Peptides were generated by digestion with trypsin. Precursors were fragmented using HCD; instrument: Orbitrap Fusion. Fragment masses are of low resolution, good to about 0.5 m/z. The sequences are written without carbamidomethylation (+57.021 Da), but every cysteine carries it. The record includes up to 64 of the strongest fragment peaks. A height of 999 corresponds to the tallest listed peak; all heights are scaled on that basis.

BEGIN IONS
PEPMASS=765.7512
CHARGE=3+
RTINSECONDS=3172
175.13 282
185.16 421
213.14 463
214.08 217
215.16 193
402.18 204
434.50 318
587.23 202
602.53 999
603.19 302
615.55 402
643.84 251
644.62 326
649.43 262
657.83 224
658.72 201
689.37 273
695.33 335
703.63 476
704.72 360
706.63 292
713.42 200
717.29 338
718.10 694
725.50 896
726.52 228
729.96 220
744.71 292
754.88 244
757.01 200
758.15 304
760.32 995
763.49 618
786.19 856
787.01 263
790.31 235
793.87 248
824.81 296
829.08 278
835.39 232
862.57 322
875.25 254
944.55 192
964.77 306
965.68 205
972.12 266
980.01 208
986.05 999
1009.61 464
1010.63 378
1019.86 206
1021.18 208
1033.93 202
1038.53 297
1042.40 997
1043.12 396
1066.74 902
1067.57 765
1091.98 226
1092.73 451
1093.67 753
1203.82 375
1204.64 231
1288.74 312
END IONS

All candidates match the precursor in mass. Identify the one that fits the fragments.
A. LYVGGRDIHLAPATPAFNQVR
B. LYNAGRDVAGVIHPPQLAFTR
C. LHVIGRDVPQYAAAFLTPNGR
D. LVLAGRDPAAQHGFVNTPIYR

Best fit: D

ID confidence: 99%
Annotated peaks:
175.13 y1
649.43 y5
763.49 y6
862.57 y7
1009.61 y8
1066.74 y9
1203.82 y10
602.53 y10++
402.18 y10+++
786.19 y14++
1042.40 y19++
695.33 y19+++
1091.98 y20++
213.14 b2
725.50 b7
964.77 b10
1092.73 b11
615.55 b12++
643.84 b13++
717.29 b14++
980.01 b19++
758.15 b15-H2O++
185.16 a2
726.52 b7 isotope
965.68 b10 isotope
1010.63 y8 isotope
1067.57 y9 isotope
1204.64 y10 isotope